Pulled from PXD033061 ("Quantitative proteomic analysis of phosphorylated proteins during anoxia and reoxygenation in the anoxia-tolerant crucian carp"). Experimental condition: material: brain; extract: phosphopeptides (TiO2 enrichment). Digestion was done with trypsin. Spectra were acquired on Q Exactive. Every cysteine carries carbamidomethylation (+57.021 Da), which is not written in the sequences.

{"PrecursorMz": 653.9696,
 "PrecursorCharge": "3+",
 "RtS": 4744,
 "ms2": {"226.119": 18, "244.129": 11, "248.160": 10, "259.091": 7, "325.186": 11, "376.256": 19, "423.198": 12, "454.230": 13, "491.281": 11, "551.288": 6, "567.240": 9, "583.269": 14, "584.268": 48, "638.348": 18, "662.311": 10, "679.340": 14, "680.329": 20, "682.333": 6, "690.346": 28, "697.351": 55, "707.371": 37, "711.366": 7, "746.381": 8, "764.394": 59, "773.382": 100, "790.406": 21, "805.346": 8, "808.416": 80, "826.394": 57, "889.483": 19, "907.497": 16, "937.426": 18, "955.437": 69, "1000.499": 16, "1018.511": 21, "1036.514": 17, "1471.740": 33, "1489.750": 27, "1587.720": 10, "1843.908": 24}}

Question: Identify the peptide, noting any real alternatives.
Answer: (ac)-SDKPNLEEVTS(ph)FDKTK - high

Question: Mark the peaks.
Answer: 244.129 is int DK, 248.160 is y2+, 259.091 is int EE, 325.186 is int PNL, 376.256 is y3+, 454.230 is int PNLE, 491.281 is y4+, 567.240 is b5-NH3+, 583.269 is int PNLEE, 584.268 is b5+, 638.348 is y5+, 679.340 is b6-H2O+, 680.329 is b6-NH3+, 697.351 is b6+, 707.371 is y6-H3PO4+, 805.346 is y6+, 808.416 is y7-H3PO4+, 826.394 is b7+, 907.497 is y8-H3PO4+, 937.426 is b8-H2O+, 955.437 is b8+, 1489.750 is y13-H3PO4+, 1587.720 is y13+

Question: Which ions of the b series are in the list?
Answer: b5, b6, b7 and b8.

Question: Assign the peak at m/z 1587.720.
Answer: It is y13+ at m/z 1587.720: the last 13 residues (PNLEEVTSFDKTK), charge 1+.